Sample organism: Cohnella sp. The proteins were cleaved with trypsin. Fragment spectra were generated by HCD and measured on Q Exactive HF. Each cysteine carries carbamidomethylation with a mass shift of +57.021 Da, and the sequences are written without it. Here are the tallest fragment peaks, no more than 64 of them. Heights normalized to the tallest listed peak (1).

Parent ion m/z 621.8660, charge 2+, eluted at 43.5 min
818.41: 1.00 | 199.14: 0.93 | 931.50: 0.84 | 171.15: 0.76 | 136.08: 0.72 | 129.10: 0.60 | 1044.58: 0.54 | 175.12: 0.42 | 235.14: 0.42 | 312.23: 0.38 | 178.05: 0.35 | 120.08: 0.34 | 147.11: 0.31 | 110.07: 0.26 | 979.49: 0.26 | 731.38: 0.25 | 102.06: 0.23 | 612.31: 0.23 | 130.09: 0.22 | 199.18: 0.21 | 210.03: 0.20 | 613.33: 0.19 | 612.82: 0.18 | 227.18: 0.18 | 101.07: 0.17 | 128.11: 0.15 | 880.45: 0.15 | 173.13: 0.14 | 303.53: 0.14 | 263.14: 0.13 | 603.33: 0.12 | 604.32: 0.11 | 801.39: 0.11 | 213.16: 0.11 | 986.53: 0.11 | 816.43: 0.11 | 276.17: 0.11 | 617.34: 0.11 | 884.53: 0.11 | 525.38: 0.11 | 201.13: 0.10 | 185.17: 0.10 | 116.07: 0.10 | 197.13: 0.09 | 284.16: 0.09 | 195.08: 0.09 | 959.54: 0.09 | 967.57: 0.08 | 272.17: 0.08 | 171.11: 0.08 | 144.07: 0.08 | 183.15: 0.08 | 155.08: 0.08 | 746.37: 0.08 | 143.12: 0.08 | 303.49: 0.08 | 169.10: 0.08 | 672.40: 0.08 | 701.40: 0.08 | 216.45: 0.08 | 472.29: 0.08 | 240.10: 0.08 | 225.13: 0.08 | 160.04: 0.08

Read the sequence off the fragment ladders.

The precursor ion (m/z 621.8660, charge 2+) has a neutral mass of 1241.717 Da.

y ladder, starting at 19.018 for water plus a proton, read from the C-terminus:
y1 175.12: +156.10 = R
y2 276.17: +101.05 = T
y(n) 617.34: +341.17 = a gap that this step does not resolve
y(n) 731.38: +114.04 = N
y(n) 818.41: +87.03 = S
y(n) 931.50: +113.09 = L/I
y(n) 1044.58: +113.08 = L/I
Final y -> MH+: 198.14 = a gap consistent with V + V

Reading the b ions from the N-terminus, with a proton (1.007) as the start:
b2 199.14: +198.13 = a gap consistent with V + V
b3 312.23: +113.09 = L/I
b(n) 967.57: +655.34 = a gap that this step does not resolve
From the last b ion to the whole peptide (MH+ - H2O): 257.14 = tentatively E + K, or R + T, order unknown

Sequence with mass gaps: (198.13 Da)LLSN(341.17 Da)TR. Leu and Ile weigh the same, so both are written L.

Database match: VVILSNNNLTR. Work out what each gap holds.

- VV: calculated 198.137, observed 198.13
- NNL: calculated 341.170, observed 341.17
Whole peptide: calculated 1241.709 Da, measured 1241.717.

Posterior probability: 0.99
Peak annotations: 175.12 is y1; 276.17 is y2; 617.34 is y5; 731.38 is y6; 818.41 is y7; 931.50 is y8; 1044.58 is y9; 199.14 is b2; 312.23 is b3; 967.57 is b9; 801.39 is y7-17; 171.15 is a2